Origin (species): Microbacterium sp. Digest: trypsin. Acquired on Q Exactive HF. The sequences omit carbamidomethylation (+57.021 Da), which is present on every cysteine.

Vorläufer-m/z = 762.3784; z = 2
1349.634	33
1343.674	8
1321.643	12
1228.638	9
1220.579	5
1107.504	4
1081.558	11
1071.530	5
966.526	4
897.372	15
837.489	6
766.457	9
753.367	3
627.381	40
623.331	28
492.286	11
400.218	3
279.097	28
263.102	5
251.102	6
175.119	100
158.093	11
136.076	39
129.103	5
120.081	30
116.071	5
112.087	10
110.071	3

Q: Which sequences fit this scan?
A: YDFDEARPILER (firm)

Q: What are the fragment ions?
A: 112.087 = imm. R-NH3; 120.081 = imm. F; 136.076 = imm. Y; 158.093 = y1-NH3; 175.119 = y1; 251.102 = a2; 263.102 = internal DF; 279.097 = b2; 400.218 = y3-NH3; 492.286 = y8^2; 623.331 = y10^2; 627.381 = y5; 753.367 = precursor-H2O^2; 766.457 = y6-NH3; 837.489 = y7-NH3; 897.372 = b7; 966.526 = y8-NH3; 1081.558 = y9-NH3; 1107.504 = b9; 1228.638 = y10-NH3; 1321.643 = a11; 1349.634 = b11

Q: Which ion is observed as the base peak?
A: m/z 175.119, ion y1, the last residue (R), charge 1+.